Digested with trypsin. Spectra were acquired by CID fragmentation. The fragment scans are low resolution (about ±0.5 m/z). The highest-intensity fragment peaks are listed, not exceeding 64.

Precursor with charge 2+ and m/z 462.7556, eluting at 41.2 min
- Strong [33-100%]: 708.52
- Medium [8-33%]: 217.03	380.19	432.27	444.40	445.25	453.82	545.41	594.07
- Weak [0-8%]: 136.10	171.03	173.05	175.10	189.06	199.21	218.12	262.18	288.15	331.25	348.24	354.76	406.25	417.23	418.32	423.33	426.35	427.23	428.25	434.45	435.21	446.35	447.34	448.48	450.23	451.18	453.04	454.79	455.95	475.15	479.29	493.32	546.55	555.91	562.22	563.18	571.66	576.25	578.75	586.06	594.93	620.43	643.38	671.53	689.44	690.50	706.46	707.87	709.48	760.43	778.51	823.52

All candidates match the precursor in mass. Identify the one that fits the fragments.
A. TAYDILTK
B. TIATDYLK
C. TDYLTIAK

C - TDYLTIAK. Series b and y, matched ions: 4 for A, 3 for B and 11 for C.

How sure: very high
What each peak is: a2 189.06; b2 217.03; y3 331.25; y6++ 354.76; b3 380.19; y4 432.27; parent-H2O++ 453.82; b4-H2O 475.15; b4 493.32; y5 545.41; y5 isotope 546.55; y6 708.52; y6 isotope 709.48; b7-H2O 760.43; y7 823.52